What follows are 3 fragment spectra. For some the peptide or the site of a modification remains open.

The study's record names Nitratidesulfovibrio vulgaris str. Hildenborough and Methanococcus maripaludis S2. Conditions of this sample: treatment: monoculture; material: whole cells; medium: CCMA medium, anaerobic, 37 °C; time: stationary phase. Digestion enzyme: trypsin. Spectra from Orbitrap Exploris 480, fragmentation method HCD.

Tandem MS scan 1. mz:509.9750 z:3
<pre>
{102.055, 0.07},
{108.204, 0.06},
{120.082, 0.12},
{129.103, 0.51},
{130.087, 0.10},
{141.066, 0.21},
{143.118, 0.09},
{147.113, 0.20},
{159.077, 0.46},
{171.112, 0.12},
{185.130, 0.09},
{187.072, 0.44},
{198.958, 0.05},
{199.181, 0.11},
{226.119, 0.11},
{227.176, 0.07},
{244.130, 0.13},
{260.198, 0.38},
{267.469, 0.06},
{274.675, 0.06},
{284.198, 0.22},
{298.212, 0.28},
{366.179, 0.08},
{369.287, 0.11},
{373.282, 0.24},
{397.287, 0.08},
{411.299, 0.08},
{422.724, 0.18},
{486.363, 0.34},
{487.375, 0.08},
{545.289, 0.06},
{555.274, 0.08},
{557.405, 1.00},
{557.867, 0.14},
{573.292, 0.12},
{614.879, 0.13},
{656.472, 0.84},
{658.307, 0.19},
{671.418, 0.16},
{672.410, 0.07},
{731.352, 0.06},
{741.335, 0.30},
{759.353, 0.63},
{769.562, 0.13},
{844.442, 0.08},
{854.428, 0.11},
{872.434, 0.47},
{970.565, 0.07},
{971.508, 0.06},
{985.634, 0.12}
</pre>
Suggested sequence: GEIDKDTLVALILK - secure, 99%
Elemental formula: C69H122N16O22
Cleavages seen: 11 of 13
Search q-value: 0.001
Stretches of unproven order: G1-E2, D4-K5
Interpreted peaks: [(102.055, "imm E"), (129.103, "y1-H2O"), (130.087, "y1-NH3"), (143.118, "internal VA-CO"), (147.113, "y1"), (159.077, "a2"), (171.112, "internal VA"), (185.130, "internal AL"), (187.072, "b2"), (199.181, "internal LI-CO"), (227.176, "internal LI"), (244.130, "internal DK"), (260.198, "y2"), (284.198, "internal LVA"), (298.212, "internal ALI"), (373.282, "y3"), (411.299, "internal ALIL"), (486.363, "y4"), (557.405, "y5"), (614.879, "y11^2+"), (656.472, "y6"), (658.307, "b6"), (671.418, "y12^2+"), (741.335, "b7-H2O"), (759.353, "b7"), (769.562, "y7"), (844.442, "a8"), (854.428, "b8-H2O"), (872.434, "b8"), (971.508, "b9"), (985.634, "y9")]

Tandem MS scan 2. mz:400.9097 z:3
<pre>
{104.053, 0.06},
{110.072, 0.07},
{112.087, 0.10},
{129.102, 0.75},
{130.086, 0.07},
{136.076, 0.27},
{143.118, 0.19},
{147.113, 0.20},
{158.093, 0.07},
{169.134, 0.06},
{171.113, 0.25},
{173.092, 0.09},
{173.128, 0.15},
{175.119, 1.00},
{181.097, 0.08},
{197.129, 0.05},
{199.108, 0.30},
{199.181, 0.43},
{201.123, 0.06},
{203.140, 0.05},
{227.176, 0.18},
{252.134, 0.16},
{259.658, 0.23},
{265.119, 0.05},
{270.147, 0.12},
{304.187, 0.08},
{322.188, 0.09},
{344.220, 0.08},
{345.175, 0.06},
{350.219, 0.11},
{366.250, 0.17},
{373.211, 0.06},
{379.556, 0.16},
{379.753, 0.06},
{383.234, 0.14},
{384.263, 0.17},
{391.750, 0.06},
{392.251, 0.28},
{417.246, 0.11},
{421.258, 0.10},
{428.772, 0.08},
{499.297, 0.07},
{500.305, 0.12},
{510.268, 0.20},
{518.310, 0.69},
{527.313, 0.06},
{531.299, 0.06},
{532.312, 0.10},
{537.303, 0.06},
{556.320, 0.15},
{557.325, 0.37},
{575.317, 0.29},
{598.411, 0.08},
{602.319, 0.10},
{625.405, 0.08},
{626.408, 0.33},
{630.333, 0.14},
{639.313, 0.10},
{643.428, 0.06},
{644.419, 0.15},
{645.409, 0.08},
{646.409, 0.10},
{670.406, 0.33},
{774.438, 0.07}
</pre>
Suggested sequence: KDTPIKPVFR - favoured, 80% / KDTPLKPVFR - outside chance, 15%
Interpreted peaks, assuming the first: [(112.087, "imm R-NH3"), (158.093, "y1-NH3"), (173.092, "b3^2+"), (175.119, "y1"), (259.658, "y4^2+"), (322.188, "y2"), (345.175, "b3"), (421.258, "y3"), (428.772, "y7^2+"), (518.310, "y4"), (537.303, "b5-H2O"), (646.409, "y5")]

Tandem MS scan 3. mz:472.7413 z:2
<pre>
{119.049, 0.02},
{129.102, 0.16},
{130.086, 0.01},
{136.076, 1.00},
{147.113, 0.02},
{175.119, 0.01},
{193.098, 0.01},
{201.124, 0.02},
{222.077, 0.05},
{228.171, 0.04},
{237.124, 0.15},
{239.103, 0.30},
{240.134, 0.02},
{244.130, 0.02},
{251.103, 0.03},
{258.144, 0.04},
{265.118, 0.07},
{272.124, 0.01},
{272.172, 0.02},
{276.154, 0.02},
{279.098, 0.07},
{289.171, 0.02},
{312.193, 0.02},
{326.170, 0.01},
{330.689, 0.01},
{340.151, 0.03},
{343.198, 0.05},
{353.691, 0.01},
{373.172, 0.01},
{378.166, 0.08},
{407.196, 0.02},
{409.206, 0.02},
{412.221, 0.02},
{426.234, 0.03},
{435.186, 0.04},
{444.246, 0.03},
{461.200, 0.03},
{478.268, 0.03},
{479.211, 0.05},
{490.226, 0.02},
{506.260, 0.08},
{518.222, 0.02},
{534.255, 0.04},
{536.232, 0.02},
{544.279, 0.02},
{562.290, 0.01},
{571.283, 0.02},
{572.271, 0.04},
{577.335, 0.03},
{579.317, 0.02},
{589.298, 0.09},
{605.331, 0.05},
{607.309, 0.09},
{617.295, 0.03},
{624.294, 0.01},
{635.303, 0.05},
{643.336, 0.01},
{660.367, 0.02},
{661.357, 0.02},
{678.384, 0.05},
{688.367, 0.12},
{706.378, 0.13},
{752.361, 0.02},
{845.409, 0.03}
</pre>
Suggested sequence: VKDYVTYG - secure, 99%
Elemental formula: C44H65N9O14
Cleavages seen: 6 of 7
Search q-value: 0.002
Stretches of unproven order: Y7-G8
Interpreted peaks: [(136.076, "imm Y"), (201.124, "internal VT"), (228.171, "b2"), (237.124, "internal TY-CO"), (239.103, "y2"), (244.130, "internal KD"), (251.103, "internal DY-CO"), (265.118, "internal TY"), (279.098, "internal DY"), (326.170, "b3-NH3"), (340.151, "y3"), (343.198, "b3"), (353.691, "b6^2+"), (378.166, "internal DYV"), (407.196, "internal KDY"), (478.268, "a4"), (479.211, "internal DYVT"), (506.260, "b4"), (577.335, "a5"), (605.331, "b5"), (678.384, "a6"), (688.367, "b6-H2O"), (706.378, "b6"), (845.409, "y7")]